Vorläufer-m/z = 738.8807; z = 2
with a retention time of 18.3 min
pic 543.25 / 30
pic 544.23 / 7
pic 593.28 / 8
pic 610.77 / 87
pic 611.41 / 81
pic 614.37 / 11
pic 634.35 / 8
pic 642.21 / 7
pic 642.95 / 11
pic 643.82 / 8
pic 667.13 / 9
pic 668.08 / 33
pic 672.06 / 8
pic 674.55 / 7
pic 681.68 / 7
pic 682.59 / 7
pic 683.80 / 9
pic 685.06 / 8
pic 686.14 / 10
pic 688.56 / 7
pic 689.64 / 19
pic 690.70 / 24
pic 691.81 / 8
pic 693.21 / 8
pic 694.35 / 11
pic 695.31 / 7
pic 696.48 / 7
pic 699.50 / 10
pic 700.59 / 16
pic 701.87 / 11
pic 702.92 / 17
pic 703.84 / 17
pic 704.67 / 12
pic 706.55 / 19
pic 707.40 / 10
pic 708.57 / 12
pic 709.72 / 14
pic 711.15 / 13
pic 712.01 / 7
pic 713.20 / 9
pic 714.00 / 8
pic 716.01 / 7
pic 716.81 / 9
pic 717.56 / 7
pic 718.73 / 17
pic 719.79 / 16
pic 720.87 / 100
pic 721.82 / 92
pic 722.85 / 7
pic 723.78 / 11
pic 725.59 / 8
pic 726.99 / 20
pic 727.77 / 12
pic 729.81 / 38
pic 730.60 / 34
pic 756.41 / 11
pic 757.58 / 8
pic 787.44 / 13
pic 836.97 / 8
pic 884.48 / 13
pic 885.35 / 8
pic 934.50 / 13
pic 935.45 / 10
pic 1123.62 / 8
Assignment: AANPPAAQAAAPAAER
Assignment confidence: 99%
Modified residues: none; Formula: C62H101N21O21; Calculated mass: 1475.7481 Da; Share of listed intensity explained: 24%; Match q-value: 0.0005; Source protein: Uncharacterized protein (CHLRE_09g395200v5, A0A2K3DD94); Residues: 701-716; Taxon: Chlamydomonas reinhardtii; Measured neutral mass: 1475.747 Da; Order not fixed by the main ion series: P5-A7, P12-R16
Ions assigned:
pic 543.25 / 30 (y5)
pic 544.23 / 7 (y5 isotope)
pic 593.28 / 8 (b7)
pic 610.77 / 87 (y13++)
pic 611.41 / 81 (?)
pic 614.37 / 11 (y6)
pic 634.35 / 8 (?)
pic 642.21 / 7 (?)
pic 642.95 / 11 (?)
pic 643.82 / 8 (?)
pic 667.13 / 9 (?)
pic 668.08 / 33 (y14++)
pic 672.06 / 8 (?)
pic 674.55 / 7 (?)
pic 681.68 / 7 (?)
pic 682.59 / 7 (?)
pic 683.80 / 9 (?)
pic 685.06 / 8 (?)
pic 686.14 / 10 (?)
pic 688.56 / 7 (?)
pic 689.64 / 19 (?)
pic 690.70 / 24 (?)
pic 691.81 / 8 (?)
pic 693.21 / 8 (?)
pic 694.35 / 11 (?)
pic 695.31 / 7 (?)
pic 696.48 / 7 (?)
pic 699.50 / 10 (?)
pic 700.59 / 16 (?)
pic 701.87 / 11 (?)
pic 702.92 / 17 (?)
pic 703.84 / 17 (?)
pic 704.67 / 12 (?)
pic 706.55 / 19 (?)
pic 707.40 / 10 (?)
pic 708.57 / 12 (?)
pic 709.72 / 14 (?)
pic 711.15 / 13 (?)
pic 712.01 / 7 (?)
pic 713.20 / 9 (?)
pic 714.00 / 8 (?)
pic 716.01 / 7 (?)
pic 716.81 / 9 (?)
pic 717.56 / 7 (?)
pic 718.73 / 17 (?)
pic 719.79 / 16 (?)
pic 720.87 / 100 (?)
pic 721.82 / 92 (?)
pic 722.85 / 7 (?)
pic 723.78 / 11 (?)
pic 725.59 / 8 (?)
pic 726.99 / 20 (?)
pic 727.77 / 12 (?)
pic 729.81 / 38 (precursor-H2O++)
pic 730.60 / 34 (?)
pic 756.41 / 11 (y8)
pic 757.58 / 8 (?)
pic 787.44 / 13 (?)
pic 836.97 / 8 (?)
pic 884.48 / 13 (y9)
pic 885.35 / 8 (y9 isotope)
pic 934.50 / 13 (b11)
pic 935.45 / 10 (?)
pic 1123.62 / 8 (y12)

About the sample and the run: The sample is from Chlamydomonas reinhardtii. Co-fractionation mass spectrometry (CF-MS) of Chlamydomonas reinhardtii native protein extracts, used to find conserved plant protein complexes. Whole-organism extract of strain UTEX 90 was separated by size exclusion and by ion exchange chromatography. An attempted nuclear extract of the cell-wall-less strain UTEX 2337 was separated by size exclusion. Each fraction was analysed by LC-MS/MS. Sample details: run type: fraction series; material: whole cells; fraction: 50. Protein cleavage by trypsin. Fragmentation was carried out by CID. Fragments were measured at unit resolution, so match them within 0.5 m/z.